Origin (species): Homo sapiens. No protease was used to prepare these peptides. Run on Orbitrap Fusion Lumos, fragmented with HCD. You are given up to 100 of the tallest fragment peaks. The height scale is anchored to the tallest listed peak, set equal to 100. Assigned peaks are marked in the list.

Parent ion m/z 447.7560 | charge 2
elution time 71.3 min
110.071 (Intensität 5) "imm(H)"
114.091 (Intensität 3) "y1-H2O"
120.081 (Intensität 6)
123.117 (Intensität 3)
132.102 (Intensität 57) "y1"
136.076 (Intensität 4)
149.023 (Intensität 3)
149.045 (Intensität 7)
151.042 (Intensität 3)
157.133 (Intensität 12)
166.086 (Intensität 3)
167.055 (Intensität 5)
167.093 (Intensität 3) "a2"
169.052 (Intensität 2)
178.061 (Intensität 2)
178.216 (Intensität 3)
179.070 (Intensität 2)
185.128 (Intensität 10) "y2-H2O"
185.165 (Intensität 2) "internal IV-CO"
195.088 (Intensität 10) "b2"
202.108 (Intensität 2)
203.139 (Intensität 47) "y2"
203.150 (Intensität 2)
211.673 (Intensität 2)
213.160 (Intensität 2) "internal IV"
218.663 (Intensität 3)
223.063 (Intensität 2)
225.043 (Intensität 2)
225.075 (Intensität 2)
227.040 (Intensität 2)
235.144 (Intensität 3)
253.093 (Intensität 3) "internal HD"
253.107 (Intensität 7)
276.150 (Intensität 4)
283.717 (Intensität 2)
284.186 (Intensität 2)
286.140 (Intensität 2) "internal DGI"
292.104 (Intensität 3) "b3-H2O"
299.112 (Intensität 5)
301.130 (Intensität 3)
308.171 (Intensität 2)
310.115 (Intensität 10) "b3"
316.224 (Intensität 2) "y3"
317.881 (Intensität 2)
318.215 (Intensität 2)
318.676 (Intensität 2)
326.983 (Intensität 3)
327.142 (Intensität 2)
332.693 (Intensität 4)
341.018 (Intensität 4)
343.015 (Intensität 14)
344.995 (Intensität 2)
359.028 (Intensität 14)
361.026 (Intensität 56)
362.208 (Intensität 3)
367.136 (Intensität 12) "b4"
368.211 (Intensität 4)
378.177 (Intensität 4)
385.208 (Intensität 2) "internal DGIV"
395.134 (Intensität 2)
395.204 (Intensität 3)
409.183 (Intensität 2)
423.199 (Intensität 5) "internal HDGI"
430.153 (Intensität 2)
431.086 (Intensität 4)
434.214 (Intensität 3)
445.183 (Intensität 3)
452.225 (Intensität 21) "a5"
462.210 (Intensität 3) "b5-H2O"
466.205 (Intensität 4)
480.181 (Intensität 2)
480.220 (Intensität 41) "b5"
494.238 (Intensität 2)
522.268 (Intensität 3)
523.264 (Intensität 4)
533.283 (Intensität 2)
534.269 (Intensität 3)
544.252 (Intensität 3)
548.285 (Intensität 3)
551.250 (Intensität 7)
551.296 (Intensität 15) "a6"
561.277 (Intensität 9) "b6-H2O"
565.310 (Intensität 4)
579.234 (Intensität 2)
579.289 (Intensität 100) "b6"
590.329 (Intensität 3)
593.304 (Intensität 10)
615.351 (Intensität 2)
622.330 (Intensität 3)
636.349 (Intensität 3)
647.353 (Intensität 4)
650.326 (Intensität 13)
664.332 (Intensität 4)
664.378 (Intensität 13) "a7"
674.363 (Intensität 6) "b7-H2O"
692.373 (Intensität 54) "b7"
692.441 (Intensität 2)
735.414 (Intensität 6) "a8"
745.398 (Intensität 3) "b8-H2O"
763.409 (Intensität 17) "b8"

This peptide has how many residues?
9 amino acid residues.

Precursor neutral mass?
893.497 Da; that is (m/z − 1.00728) times 2.

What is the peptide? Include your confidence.
GHDGIVLAL
How sure: very strong

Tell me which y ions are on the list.
y1, y2 and y3.